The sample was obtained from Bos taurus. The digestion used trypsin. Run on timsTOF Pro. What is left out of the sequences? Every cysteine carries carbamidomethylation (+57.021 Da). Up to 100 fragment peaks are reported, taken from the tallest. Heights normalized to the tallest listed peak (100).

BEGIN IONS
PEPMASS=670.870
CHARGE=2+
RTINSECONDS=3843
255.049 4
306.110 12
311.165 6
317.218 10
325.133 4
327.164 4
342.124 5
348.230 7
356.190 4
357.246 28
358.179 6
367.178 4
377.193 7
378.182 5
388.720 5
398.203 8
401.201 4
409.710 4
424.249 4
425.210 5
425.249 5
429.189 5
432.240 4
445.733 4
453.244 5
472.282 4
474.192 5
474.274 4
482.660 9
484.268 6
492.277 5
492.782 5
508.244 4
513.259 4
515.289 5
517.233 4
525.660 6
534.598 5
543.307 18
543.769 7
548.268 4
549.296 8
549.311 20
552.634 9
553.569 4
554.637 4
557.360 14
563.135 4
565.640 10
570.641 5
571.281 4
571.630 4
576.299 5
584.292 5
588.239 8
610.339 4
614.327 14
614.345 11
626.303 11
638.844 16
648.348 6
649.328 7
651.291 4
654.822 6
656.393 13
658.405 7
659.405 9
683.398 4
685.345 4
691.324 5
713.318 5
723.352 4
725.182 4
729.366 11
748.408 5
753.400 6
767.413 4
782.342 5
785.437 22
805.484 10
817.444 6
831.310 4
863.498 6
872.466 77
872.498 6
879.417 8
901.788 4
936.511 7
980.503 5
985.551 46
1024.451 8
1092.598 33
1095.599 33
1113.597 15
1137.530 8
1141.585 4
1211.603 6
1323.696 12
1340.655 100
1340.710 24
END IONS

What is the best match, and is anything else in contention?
{"INQLSELADPLK": "99%"}

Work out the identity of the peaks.
b3 at 356.190, y3 at 357.246, int(SELA) at 401.201, y9-18^2+ at 484.268, y5 at 543.307, y11^2+ at 614.327, y6 at 656.393, b6 at 685.345, y7 at 785.437, y8 at 872.466, y9 at 985.551, y10-18 at 1095.599, y10 at 1113.597

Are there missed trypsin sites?
The peptide contains none.

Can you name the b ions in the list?
b3 and b6.

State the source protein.
Structural maintenance of chromosomes 6 (SMC6, A0ABI0P0S7), residues 794 to 805.

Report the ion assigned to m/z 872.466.
m/z 872.466, ion y8, the last 8 residues (SELADPLK), charge 1+.